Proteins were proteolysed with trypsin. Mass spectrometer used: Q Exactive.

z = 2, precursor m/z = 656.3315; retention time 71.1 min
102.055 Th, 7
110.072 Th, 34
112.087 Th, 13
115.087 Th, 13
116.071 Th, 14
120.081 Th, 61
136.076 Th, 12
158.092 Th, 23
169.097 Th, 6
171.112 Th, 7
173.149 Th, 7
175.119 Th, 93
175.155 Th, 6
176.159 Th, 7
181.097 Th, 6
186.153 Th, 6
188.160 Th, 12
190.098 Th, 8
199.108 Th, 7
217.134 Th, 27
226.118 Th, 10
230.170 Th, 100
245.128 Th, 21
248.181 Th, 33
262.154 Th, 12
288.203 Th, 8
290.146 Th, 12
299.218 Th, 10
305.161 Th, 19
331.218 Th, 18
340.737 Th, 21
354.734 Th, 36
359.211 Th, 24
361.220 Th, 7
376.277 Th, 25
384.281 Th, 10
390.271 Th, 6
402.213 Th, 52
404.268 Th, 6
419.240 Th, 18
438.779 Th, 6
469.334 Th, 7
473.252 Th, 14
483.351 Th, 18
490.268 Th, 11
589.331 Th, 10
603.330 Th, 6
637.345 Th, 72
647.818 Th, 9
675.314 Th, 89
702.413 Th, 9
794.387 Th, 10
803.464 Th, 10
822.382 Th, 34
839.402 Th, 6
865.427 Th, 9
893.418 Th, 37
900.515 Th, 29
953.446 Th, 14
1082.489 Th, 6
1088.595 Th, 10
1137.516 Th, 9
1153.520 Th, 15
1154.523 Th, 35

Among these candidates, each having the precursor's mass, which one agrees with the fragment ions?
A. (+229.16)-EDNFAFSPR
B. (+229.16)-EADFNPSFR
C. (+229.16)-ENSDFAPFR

It's C: (+229.16)-ENSDFAPFR. Matched b and y ions by option: 3 for A, 3 for B and 10 for C.

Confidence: 0.99
Fragment assignments: 102.06 (immonium E), 112.09 (immonium R-NH3), 120.08 (immonium F), 158.09 (y1-NH3), 169.10 (AP internal), 175.12 (y1), 217.13 (PF-CO internal), 230.17 (intact tag), 245.13 (PF internal), 305.16 (y2-NH3), 331.22 (a1), 359.21 (b1), 402.21 (y3-NH3), 419.24 (y3), 473.25 (b2), 637.35 (y5), 647.82 (prec-NH3²⁺), 675.31 (b4), 794.39 (a5), 822.38 (b5), 839.40 (y7), 865.43 (a6), 893.42 (b6), 953.45 (y8)